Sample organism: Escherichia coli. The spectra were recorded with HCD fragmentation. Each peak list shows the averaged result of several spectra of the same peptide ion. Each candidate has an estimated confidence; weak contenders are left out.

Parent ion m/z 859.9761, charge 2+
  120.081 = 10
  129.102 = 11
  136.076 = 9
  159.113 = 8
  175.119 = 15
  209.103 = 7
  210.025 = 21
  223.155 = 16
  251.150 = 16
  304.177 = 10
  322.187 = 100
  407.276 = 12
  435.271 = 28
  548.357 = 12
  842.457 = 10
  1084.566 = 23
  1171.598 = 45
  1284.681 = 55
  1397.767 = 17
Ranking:
1. LAHILSGANVNFHGLR - fairly confident
Modifications: none; Elemental formula: C77H123N25O20; Calculated monoisotopic mass: 1717.9376 Da; Bond coverage: 6 of 15; From protein: L-threonine dehydratase biosynthetic IlvA (ilvA, P04968); Organism: Escherichia coli
Peaks accounted for:
  120.081 = 10 <imm(F)>
  129.102 = 11 <?>
  136.076 = 9 <?>
  159.113 = 8 <?>
  175.119 = 15 <y1>
  209.103 = 7 <AH internal>
  210.025 = 21 <?>
  223.155 = 16 <HI-CO internal>
  251.150 = 16 <HI internal>
  304.177 = 10 <b3-H2O>
  322.187 = 100 <b3>
  407.276 = 12 <a4>
  435.271 = 28 <b4>
  548.357 = 12 <b5>
  842.457 = 10 <y7>
  1084.566 = 23 <y10>
  1171.598 = 45 <y11>
  1284.681 = 55 <y12>
  1397.767 = 17 <y13>